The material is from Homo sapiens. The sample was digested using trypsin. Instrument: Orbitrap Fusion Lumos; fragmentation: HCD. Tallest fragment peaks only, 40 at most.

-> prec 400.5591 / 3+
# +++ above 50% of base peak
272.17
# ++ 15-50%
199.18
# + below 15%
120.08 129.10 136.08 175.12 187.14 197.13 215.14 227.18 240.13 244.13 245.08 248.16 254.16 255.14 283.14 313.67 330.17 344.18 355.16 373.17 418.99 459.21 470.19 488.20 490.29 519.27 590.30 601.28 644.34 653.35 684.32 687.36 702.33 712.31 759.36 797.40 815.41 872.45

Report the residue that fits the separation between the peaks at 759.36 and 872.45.
Delta = 113.09; match: leucine or isoleucine (L/I) (residue mass 113.08).

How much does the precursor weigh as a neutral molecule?
It is 1198.655 Da, since (m/z − 1.00728) × 3 gives that value.

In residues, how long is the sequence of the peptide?
The peptide is 10 residues long.

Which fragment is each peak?
  175.12 y1 +R
  272.17 y2 +P
  644.34 y5 +EKD
  759.36 y6 +D
  872.45 y7 +L
  227.18 b2 +LL
  254.16 y2-H2O
  255.14 y2-NH3
  313.67 y5-H2O++
  199.18 a2
  187.14 internal LT-CO
  197.13 internal LT-H2O
  215.14 internal LT
  244.13 internal KD
  245.08 internal DE
  330.17 internal TLD
  355.16 internal DEK-H2O
  373.17 internal DEK
  459.21 internal TLDE
  488.20 internal DEKD

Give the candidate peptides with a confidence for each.
LLTLDEKDPR 99%

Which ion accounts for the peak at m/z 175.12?
m/z 175.12 is due to y1, that is, the last residue (R), charge 1+.